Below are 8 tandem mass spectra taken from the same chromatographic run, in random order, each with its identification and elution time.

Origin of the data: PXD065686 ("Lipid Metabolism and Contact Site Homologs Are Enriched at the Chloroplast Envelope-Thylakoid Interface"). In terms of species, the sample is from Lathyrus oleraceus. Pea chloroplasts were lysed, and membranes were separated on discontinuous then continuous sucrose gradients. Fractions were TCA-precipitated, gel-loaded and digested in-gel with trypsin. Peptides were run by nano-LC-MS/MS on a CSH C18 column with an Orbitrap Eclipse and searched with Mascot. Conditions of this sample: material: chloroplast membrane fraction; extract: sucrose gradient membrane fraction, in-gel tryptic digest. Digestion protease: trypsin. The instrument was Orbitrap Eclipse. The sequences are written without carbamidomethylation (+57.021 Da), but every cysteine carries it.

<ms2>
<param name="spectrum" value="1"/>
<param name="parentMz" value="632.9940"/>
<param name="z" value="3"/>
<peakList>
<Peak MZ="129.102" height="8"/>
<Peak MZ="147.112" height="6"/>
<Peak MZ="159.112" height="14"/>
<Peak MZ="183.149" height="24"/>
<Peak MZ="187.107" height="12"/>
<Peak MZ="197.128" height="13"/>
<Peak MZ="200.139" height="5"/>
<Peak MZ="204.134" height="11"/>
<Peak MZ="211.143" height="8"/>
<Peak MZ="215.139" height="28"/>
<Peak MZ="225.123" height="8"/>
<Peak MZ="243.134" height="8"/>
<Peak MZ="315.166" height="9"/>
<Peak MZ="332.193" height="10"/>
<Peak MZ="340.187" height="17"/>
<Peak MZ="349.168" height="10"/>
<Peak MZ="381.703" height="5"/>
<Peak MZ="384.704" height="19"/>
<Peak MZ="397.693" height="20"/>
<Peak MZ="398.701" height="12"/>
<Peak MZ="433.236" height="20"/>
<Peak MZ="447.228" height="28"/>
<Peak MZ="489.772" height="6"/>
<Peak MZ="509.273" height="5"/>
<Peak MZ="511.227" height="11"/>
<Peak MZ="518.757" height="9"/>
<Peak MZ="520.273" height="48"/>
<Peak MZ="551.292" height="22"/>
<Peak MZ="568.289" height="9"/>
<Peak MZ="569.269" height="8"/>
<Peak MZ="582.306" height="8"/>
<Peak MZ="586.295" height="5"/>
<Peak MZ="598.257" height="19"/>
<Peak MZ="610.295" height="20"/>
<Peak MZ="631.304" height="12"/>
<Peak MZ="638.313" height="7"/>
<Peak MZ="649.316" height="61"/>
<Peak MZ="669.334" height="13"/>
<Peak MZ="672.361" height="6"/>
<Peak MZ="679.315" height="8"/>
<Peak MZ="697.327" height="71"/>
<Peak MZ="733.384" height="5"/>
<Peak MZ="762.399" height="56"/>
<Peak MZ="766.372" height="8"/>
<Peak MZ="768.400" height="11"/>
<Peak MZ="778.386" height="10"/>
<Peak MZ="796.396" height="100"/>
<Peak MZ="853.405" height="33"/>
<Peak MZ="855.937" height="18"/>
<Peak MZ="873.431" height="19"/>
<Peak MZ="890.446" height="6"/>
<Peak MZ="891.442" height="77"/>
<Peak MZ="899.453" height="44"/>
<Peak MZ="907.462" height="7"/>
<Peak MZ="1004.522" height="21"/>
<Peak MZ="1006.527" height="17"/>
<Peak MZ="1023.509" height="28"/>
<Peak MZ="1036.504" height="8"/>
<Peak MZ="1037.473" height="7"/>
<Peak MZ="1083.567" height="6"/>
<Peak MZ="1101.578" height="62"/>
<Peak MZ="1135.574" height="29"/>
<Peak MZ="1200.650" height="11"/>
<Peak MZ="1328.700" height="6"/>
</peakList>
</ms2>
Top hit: VSGSTHQVPIEIESTQGK
Assignment confidence: very high, 99%
Close rivals: -
Peaks accounted for:
ion	m/z
b8	796.396
y8	891.442
b7	697.327
y10	1101.578
y6	649.316
y7	762.399
y5	520.273
y17++	899.453
b11	1135.574
b9++	447.228
internal PI-CO	183.149
y10++	551.292
y9	1004.522
y4	433.236
y8-H2O	873.431
y16++	855.937
b10	1006.527
internal PIE	340.187
a2	159.112
internal VP	197.128
a7	669.334
b2	187.107
b8++	398.701
y6-H2O	631.304
y2	204.134
y11	1200.650
a8	768.400
y3	332.193
b8-H2O	778.386
b7++	349.168
y3-NH3	315.166
b11++	568.289
internal PI	211.143
b7-H2O	679.315
b6	569.269
y1-H2O	129.102
y1	147.112
y10-H2O	1083.567
y12	1328.700
y17-H2O++	890.446
y13++	733.384
y7++	381.703
Apparently also in the isolation window: EIGLSQEYAQK, charge 2, m/z 633.32; its peaks: b2 243.134, y4 509.273, y5 638.313, y6 766.372, y7 853.405, y9 1023.509
RT: 39.3 min

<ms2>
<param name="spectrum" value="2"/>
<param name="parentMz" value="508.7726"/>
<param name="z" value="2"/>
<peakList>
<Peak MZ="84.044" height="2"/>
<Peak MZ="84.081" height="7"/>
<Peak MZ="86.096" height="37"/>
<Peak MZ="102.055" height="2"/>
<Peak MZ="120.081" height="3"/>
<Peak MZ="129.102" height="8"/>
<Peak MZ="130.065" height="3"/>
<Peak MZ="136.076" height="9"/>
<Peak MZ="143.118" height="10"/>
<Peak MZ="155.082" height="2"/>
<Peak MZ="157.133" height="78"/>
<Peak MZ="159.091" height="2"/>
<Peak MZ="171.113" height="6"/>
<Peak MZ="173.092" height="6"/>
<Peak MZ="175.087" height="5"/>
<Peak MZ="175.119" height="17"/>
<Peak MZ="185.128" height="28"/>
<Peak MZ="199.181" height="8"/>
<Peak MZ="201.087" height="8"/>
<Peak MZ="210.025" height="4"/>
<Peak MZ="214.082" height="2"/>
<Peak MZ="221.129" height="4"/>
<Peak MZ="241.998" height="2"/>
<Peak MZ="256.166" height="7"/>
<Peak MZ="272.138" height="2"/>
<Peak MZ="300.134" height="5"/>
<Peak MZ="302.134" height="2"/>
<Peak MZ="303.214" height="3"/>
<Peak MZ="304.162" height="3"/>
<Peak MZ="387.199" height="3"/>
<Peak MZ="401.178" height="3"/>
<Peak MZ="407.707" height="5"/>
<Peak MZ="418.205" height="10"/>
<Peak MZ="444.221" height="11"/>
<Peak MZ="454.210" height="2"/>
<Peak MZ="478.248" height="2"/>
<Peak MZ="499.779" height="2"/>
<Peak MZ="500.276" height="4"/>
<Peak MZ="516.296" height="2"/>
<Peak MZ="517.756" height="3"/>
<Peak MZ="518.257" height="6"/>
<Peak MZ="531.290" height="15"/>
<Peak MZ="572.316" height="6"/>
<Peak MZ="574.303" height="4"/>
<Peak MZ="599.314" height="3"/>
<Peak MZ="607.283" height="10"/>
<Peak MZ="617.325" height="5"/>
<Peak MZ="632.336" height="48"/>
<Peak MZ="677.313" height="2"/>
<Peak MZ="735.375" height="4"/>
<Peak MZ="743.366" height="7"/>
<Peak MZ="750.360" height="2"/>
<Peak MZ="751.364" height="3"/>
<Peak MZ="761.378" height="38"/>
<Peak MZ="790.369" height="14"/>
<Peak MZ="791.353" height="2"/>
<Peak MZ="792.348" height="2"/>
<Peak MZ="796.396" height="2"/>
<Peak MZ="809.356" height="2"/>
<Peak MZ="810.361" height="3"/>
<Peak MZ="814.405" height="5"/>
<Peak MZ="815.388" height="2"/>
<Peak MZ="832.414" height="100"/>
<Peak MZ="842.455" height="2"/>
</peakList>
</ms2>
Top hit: ALAETLNER
Assignment confidence: very high, 99%
Close rivals: -
Peaks accounted for:
ion	m/z
y7	832.414
a2	157.133
y5	632.336
y6	761.378
immonium L/I	86.096
b2	185.128
y1	175.119
y4	531.290
y3	418.205
internal AE	201.087
y6-H2O	743.366
b3	256.166
internal AE-CO	173.092
y7-H2O	814.405
y7-H2O++	407.707
y3-NH3	401.178
y2	304.162
immonium E-H2O	84.044
y7-NH3	815.388
internal AET	302.134
immonium E	102.055
RT: 27.6 min

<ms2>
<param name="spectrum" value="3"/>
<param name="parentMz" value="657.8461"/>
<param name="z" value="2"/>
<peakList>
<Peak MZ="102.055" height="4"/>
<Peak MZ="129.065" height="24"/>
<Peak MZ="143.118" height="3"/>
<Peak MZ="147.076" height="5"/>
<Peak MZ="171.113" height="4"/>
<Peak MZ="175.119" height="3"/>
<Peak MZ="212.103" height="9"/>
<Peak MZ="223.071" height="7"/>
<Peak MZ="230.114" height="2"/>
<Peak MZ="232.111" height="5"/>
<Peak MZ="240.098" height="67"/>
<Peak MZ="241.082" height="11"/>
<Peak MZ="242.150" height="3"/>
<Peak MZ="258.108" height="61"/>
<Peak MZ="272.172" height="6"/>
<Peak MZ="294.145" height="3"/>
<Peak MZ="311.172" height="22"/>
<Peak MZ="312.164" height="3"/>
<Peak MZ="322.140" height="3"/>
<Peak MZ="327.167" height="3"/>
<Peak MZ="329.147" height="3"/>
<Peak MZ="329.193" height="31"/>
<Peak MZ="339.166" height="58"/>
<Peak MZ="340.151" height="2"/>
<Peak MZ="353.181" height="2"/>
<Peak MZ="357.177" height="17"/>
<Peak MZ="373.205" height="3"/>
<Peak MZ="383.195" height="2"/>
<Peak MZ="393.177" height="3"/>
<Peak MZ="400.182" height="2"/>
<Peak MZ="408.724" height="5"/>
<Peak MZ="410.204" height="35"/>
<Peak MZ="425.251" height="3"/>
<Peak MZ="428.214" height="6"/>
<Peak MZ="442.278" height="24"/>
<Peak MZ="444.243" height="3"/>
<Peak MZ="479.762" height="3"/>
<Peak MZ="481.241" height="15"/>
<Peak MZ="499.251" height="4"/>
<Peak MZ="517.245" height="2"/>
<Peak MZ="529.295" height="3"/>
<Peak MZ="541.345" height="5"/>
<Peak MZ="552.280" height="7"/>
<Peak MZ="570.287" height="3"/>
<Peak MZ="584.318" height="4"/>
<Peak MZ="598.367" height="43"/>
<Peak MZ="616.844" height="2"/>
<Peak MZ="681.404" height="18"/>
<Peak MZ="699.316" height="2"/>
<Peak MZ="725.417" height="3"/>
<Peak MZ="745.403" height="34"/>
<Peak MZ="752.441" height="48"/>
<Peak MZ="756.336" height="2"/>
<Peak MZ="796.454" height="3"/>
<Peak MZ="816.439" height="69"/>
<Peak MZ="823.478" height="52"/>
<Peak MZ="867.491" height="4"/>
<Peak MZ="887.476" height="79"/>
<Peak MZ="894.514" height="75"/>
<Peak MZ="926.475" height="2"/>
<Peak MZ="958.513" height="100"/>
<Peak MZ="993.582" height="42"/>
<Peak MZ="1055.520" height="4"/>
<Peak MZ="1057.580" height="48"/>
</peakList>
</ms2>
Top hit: EQVAAAM[Oxidation]GVLGPR
Assignment confidence: very high, 99%
Close rivals: -
Peaks accounted for:
ion	m/z
y10	958.513
y9	887.476
y10-CH4SO	894.514
y8	816.439
b2-H2O	240.098
b2	258.108
b3-H2O	339.166
y9-CH4SO	823.478
y11	1057.580
y8-CH4SO	752.441
y6	598.367
y11-CH4SO	993.582
b4-H2O	410.204
y7	745.403
y3	329.193
y4	442.278
y7-CH4SO	681.404
b3	357.177
b5-H2O	481.241
b2-NH3	241.082
b6-H2O	552.280
y2	272.172
b4	428.214
y5	541.345
y8++	408.724
a1	102.055
internal VA	171.113
b5	499.251
y3-NH3	312.164
internal VAA	242.150
internal VA-CO	143.118
y4-NH3	425.251
y9++	444.243
y11++	529.295
y1	175.119
y10++	479.762
y7++	373.205
b6	570.287
b8-H2O	756.336
a2	230.114
b3-NH3	340.151
b7-H2O	699.316
RT: 41.8 min

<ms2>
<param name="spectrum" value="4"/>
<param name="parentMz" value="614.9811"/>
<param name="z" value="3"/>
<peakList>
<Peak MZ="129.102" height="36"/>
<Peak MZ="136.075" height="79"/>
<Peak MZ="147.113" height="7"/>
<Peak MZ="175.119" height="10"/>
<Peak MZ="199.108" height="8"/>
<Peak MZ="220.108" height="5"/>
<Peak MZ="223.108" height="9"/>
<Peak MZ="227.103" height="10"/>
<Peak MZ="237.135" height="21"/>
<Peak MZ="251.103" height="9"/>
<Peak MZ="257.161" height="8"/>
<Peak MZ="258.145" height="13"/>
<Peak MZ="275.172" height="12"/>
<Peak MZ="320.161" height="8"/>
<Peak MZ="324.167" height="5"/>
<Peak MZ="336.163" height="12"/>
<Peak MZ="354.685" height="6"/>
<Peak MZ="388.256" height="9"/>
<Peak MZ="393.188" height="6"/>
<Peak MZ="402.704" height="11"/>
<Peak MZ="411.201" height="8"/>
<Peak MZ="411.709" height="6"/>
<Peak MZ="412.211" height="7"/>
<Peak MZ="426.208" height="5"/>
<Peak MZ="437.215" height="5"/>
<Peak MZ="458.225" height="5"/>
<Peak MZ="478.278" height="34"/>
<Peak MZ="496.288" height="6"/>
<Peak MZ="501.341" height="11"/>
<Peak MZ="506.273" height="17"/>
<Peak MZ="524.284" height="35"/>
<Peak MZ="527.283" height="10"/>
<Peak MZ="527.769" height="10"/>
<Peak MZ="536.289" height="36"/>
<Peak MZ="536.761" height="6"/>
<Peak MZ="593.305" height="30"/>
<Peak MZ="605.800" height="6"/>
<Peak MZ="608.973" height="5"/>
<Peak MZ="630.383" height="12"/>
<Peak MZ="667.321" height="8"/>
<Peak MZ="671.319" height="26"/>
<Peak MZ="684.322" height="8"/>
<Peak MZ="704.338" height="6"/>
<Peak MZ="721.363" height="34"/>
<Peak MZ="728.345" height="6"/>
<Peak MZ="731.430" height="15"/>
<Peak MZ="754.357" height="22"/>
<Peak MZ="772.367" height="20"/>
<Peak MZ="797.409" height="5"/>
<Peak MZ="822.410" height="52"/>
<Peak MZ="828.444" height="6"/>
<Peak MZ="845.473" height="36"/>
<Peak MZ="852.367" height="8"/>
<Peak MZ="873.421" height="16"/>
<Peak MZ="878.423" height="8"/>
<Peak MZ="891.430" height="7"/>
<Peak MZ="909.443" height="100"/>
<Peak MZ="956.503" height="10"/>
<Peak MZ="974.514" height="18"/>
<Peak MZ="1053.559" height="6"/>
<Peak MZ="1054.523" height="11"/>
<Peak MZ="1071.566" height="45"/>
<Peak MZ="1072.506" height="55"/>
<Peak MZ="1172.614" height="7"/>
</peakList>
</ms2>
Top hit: VHSSIM[Oxidation]TPENTELIQK
Assignment confidence: very high, 99%
Close rivals: -
Peaks accounted for:
ion	m/z
y9	1071.566
y9++	536.289
y7	845.473
y1-H2O	129.102
b5	524.284
b6	671.319
b7-H2O	754.357
b2	237.135
b7	772.367
y8	974.514
b5-H2O	506.273
y6	731.430
y2-NH3	258.145
y5	630.383
y2	275.172
b6++	336.163
y4	501.341
internal PE	227.103
y8-H2O	956.503
y9-H2O++	527.283
y3	388.256
internal TP	199.108
b4	411.201
y2-H2O	257.161
internal PENTEL	684.322
y10	1172.614
y1	147.113
y7-NH3	828.444
b13++	728.345
y9-H2O	1053.559
b4-H2O	393.188
a5	496.288
internal NTEL	458.225
p-H2O+++	608.973
b8-H2O++	426.208
b3	324.167
Apparently also in the isolation window: GVYSTQDGFVR, charge 2, m/z 614.80; its peaks: y1 175.119, b3 320.161, y4 478.278, y5 593.305, y6 721.363, y7 822.410, y8 909.443, y9 1072.506
RT: 42.5 min

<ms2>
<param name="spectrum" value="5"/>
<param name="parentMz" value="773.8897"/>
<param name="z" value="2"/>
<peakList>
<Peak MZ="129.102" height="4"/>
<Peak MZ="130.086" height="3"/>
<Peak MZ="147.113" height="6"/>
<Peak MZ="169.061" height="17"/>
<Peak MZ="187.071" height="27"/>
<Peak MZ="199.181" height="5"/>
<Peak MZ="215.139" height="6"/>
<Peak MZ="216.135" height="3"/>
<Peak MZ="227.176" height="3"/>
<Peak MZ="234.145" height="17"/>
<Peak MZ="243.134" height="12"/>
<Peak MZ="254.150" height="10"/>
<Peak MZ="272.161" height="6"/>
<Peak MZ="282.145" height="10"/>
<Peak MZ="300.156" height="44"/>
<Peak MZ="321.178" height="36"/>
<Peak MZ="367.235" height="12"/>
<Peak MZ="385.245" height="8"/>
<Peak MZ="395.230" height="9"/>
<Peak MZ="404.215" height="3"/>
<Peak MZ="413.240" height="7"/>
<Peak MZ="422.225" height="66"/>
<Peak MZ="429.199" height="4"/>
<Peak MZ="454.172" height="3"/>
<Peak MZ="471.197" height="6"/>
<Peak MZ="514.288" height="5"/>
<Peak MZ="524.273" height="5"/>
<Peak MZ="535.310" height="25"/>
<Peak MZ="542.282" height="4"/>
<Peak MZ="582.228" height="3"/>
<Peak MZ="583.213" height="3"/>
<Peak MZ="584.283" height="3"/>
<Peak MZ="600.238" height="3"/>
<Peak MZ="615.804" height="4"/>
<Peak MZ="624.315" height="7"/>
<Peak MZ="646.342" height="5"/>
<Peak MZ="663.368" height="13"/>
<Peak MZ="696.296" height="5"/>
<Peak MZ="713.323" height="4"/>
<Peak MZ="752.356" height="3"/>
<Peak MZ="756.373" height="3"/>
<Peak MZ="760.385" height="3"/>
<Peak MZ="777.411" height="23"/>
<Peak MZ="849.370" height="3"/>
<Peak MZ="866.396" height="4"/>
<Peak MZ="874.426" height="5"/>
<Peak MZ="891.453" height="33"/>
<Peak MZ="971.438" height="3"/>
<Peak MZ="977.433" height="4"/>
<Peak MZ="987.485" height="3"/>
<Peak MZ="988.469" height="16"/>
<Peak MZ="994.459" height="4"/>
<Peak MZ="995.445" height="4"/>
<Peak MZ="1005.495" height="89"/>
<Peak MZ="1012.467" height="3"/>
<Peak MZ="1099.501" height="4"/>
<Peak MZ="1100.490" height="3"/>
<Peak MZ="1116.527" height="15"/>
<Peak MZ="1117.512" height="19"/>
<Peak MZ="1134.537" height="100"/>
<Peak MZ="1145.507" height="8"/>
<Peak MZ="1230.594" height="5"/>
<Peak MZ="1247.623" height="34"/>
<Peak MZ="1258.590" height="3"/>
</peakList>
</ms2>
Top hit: EGLLENNNQITSSK
Assignment confidence: very high, 99%
Close rivals: -
Peaks accounted for:
ion	m/z
y10	1134.537
y9	1005.495
y4	422.225
b3	300.156
y3	321.178
y11	1247.623
y8	891.453
b2	187.071
y5	535.310
y7	777.411
y10-NH3	1117.512
b2-H2O	169.061
y2	234.145
y9-NH3	988.469
y10-H2O	1116.527
y6	663.368
internal LE	243.134
b3-H2O	282.145
b4-H2O	395.230
a4	385.245
b4	413.240
y11++	624.315
internal NNNQ	471.197
y1	147.113
internal IT	215.139
a3	272.161
internal LL-CO	199.181
y11-NH3	1230.594
b5-H2O	524.273
y6-NH3	646.342
y8-NH3	874.426
a5	514.288
y1-H2O	129.102
b9-H2O	994.459
y11-NH3++	615.804
b8-H2O	866.396
b5	542.282
b9-NH3	995.445
b9	1012.467
y7-NH3	760.385
internal LL	227.176
y4-H2O	404.215
y1-NH3	130.086
y9-H2O	987.485
y2-H2O	216.135
b7-H2O	752.356
RT: 42.2 min

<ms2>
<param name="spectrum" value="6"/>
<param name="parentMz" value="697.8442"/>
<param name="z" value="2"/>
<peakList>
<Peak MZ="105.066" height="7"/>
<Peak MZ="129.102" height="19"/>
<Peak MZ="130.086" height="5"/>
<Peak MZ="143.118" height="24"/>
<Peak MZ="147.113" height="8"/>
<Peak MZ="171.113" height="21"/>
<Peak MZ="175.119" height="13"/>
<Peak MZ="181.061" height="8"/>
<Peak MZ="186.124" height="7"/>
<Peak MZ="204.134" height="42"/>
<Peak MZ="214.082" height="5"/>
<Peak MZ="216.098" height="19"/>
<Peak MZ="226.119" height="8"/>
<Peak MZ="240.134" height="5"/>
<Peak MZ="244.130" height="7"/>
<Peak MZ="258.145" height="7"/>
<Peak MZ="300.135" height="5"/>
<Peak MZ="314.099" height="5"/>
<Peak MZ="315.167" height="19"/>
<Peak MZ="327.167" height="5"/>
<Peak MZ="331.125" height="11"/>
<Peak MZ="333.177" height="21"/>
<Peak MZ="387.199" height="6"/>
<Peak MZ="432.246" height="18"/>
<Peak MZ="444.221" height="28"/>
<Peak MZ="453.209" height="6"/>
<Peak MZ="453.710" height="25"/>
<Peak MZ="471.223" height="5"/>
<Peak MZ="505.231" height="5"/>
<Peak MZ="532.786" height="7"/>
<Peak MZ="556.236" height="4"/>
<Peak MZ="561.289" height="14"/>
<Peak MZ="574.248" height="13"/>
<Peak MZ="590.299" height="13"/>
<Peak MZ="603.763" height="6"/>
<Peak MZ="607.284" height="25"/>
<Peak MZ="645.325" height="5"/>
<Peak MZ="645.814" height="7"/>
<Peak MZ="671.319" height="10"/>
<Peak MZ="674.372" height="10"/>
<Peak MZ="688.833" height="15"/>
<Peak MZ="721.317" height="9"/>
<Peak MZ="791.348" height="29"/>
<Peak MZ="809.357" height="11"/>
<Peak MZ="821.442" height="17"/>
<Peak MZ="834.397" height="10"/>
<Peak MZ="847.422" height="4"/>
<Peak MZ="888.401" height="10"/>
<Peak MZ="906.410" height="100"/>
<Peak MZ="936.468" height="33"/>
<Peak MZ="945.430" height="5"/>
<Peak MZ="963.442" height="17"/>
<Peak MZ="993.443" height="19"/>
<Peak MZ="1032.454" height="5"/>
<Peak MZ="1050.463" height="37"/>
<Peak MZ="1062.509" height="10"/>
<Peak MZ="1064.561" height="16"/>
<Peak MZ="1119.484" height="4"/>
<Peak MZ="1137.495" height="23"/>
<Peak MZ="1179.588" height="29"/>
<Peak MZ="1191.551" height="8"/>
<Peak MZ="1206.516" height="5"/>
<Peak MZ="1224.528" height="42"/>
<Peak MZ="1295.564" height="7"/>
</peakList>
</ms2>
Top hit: SQDKDFLEVEGK
Assignment confidence: very high, 99%
Close rivals: -
Peaks accounted for:
ion	m/z
y2	204.134
y8	936.468
y10	1179.588
y3	333.177
b2	216.098
y3-H2O	315.167
y1-H2O	129.102
y4	432.246
b8	963.442
y7	821.442
y9	1064.561
p-H2O++	688.833
y5	561.289
b5	574.248
y10++	590.299
b3	331.125
b7	834.397
y6	674.372
b9	1062.509
b6	721.317
y1	147.113
b10	1191.551
internal DK	244.130
y9++	532.786
y2-H2O	186.124
y11-NH3++	645.814
y11-H2O++	645.325
y1-NH3	130.086
b8-H2O	945.430
internal DFLE	505.231
b3-NH3	314.099
b5-H2O	556.236
RT: 38.0 min

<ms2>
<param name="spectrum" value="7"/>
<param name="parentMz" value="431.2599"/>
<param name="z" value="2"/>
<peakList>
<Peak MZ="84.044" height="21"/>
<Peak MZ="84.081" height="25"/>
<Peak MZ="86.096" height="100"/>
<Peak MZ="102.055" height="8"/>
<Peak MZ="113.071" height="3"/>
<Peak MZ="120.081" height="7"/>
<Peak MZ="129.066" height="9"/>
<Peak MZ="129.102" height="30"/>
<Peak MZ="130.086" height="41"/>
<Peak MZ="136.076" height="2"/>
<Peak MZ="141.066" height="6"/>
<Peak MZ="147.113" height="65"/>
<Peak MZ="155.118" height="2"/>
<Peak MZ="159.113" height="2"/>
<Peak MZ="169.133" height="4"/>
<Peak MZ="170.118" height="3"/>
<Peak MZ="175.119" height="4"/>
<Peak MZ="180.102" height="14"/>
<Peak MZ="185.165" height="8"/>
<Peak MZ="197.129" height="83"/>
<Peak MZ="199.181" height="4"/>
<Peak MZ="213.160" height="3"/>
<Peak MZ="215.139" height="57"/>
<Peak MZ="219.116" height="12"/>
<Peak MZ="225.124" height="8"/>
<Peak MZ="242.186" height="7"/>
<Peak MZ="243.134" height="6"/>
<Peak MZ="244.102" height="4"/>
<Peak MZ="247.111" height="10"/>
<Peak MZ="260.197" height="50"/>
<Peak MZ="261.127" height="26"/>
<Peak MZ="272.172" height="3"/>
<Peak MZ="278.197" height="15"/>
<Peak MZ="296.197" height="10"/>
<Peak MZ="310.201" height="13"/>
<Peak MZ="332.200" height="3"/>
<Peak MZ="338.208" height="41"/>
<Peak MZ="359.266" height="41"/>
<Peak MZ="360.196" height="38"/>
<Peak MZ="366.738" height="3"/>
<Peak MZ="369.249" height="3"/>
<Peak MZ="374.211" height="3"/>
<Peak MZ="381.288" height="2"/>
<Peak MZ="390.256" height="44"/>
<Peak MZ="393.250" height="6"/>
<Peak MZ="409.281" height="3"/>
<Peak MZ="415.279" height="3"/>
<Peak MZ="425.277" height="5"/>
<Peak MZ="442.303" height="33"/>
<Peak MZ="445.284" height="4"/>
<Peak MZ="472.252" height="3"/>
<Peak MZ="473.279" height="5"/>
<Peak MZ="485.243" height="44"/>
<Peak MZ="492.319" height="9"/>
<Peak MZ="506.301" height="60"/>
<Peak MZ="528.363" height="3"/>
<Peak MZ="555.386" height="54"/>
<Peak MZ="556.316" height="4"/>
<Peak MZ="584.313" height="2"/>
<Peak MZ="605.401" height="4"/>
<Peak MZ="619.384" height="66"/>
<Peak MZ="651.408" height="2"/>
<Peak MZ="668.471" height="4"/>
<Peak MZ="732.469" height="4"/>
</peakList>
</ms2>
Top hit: ELLM[Oxidation]VLK
Assignment confidence: very high, 99%
Close rivals: -
Peaks accounted for:
ion	m/z
immonium L/I	86.096
y5	619.384
y1	147.113
y4	506.301
a2	215.139
y5-CH4SO	555.386
y2	260.197
b4-H2O	485.243
y3	359.266
b3-H2O	338.208
y1-NH3	130.086
internal LM[Oxidation]V	360.196
y4-CH4SO	442.303
y1-H2O	129.102
internal LM[Oxidation]	261.127
immonium K-NH3	84.081
immonium E-H2O	84.044
internal M[Oxidation]V-CO	219.116
internal M[Oxidation]V	247.111
a1	102.055
b2-H2O	225.124
internal VL-CO	185.165
y2-H2O	242.186
b2	243.134
internal LLM[Oxidation]V	473.279
y6-CH4SO	668.471
y6	732.469
internal LLM[Oxidation]	374.211
internal VL	213.160
y6++	366.738
b5-H2O	584.313
b6-CH4SO	651.408
RT: 59.4 min

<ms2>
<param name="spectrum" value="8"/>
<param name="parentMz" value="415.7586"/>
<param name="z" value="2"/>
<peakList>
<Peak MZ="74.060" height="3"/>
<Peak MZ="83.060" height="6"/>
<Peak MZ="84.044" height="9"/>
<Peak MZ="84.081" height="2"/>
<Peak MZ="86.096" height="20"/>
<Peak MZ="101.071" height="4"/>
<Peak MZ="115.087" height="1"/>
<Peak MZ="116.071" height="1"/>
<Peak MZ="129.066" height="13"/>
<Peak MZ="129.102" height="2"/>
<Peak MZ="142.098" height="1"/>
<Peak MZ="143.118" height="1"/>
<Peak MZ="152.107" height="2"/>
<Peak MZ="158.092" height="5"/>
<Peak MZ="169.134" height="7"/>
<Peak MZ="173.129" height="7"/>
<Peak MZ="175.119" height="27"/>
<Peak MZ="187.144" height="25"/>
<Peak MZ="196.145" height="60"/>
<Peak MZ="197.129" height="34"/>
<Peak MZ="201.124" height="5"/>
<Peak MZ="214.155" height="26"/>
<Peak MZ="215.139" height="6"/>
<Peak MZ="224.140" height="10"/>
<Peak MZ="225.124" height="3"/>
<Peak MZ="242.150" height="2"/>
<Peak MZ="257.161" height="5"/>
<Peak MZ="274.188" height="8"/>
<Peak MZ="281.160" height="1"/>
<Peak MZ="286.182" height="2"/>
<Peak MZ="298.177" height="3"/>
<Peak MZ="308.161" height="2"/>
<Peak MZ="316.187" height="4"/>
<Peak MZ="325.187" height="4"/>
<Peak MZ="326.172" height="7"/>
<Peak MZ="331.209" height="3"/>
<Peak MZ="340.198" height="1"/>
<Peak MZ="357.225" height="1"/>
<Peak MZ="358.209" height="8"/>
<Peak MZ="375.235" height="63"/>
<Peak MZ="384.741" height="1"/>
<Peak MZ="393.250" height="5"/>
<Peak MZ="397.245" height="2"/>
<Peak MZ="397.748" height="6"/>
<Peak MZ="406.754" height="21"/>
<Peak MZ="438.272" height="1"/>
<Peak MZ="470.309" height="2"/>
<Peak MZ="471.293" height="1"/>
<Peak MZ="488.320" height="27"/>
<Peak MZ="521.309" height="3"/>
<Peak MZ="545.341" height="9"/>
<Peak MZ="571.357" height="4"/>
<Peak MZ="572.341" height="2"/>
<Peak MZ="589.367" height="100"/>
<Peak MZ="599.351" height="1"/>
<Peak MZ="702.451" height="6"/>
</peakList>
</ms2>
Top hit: QITITVR
Assignment confidence: very high, 99%
Close rivals: -
Peaks accounted for:
ion	m/z
y5	589.367
y3	375.235
internal IT-H2O	197.129
y4	488.320
y1	175.119
a2	214.155
internal IT-CO	187.144
p-H2O++	406.754
immonium L/I	86.096
b2-H2O	224.140
immonium Q-NH3	84.044
y3-NH3	358.209
y2	274.188
internal TV-CO	173.129
b3-NH3	326.172
y6	702.451
internal IT	215.139
y2-NH3	257.161
internal TV	201.124
y1-NH3	158.092
b3-H2O	325.187
internal TIT	316.187
a1	101.071
y5-H2O	571.357
internal TIT-H2O	298.177
immonium T	74.060
b2-NH3	225.124
b2	242.150
y5-NH3	572.341
y5-H2O++	286.182
y4-H2O	470.309
y4-NH3	471.293
y3-H2O	357.225
b4-H2O	438.272
RT: 36.1 min